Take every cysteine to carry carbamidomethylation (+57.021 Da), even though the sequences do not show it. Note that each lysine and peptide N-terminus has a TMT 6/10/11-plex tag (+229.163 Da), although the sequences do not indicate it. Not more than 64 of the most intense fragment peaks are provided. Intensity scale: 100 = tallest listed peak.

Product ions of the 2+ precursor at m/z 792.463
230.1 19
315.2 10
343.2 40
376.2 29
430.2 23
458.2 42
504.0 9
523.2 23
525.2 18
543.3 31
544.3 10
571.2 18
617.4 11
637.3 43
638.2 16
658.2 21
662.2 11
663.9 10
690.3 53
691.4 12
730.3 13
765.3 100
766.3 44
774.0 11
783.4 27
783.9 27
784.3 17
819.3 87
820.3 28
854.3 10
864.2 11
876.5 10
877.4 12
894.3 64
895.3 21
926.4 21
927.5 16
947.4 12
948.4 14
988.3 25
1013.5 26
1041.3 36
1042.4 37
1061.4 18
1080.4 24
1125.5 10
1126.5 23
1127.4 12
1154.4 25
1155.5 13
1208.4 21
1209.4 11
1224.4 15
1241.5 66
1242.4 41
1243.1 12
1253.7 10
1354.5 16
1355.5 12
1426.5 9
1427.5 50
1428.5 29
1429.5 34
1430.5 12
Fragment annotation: 315.2 = a1+; 343.2 = b1+; 376.2 = y1+; 430.2 = b2+; 523.2 = y2+; 525.2 = b3-H2O+; 543.3 = b3+; 544.3 = b3+ isotope; 637.3 = y3+; 638.2 = y3+ isotope; 662.2 = a4+; 690.3 = b4+; 691.4 = b4+ isotope; 765.3 = y5+; 766.3 = y5+ isotope; 783.4 = precursor-H2O++; 819.3 = b5+; 820.3 = b5+ isotope; 876.5 = b6+; 877.4 = y6-NH3+; 894.3 = y6+; 895.3 = y6+ isotope; 947.4 = b7+; 1041.3 = y7+; 1061.4 = b8+; 1154.4 = y8+; 1155.5 = y8+ isotope; 1208.4 = b9+; 1209.4 = b9+ isotope; 1224.4 = y9-NH3+; 1241.5 = y9+; 1242.4 = y9+ isotope
Candidate peptides:
* ISLFEGANFK - very high
Modified residues: only the fixed ones; Molecular formula: C69[13C]8H120N14[15N]2O19; Monoisotopic mass: 1582.9125 Da; Explained intensity: 61%; Backbone bonds with an ion: 9 of 9; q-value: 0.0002; Taxon: Homo sapiens; Observed mass: 1582.911 Da

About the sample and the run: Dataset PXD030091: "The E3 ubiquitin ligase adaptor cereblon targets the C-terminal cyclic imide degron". Organisms in this study: Homo sapiens and Bos taurus. The study maps C-terminal cyclic imide post-translational modifications in proteins and tests whether the E3 ligase adaptor cereblon recognises them as degrons. Proteomes of tissues (red blood cells, bovine lens) and human cell lines were profiled by TMT-labelled quantitative proteomics to see how cereblon regulates these modifications globally. The sample: strain: MM.1S; material: cells. Digestion protease: trypsin. Instrument: Orbitrap Fusion Lumos (fragmentation by CID). MS2 resolution: low (0.5 m/z tolerance).